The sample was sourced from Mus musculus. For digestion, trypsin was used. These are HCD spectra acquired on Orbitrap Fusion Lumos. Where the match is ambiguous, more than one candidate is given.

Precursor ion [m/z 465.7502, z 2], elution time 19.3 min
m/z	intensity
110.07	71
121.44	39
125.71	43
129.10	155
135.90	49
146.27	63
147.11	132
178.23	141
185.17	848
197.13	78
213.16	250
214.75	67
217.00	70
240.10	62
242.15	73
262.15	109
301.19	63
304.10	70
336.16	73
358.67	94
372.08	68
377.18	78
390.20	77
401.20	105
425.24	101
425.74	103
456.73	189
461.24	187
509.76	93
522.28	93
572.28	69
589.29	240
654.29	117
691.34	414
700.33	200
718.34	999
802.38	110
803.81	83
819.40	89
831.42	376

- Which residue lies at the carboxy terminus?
  Residue: lysine (K).

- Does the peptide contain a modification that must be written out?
  No modifications to list.

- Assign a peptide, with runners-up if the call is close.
  VLEQANEK
Reliability: near certain

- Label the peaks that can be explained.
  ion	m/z
y1-H2O	129.10
y1	147.11
a2	185.17
b2	213.16
y3	390.20
y4	461.24
y5	589.29
y6-H2O	700.33
y6	718.34
y7	831.42

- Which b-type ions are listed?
  b2.

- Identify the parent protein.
  Kinetochore-associated protein 1 (Kntc1, Q8C3Y4), residues 1535 to 1542.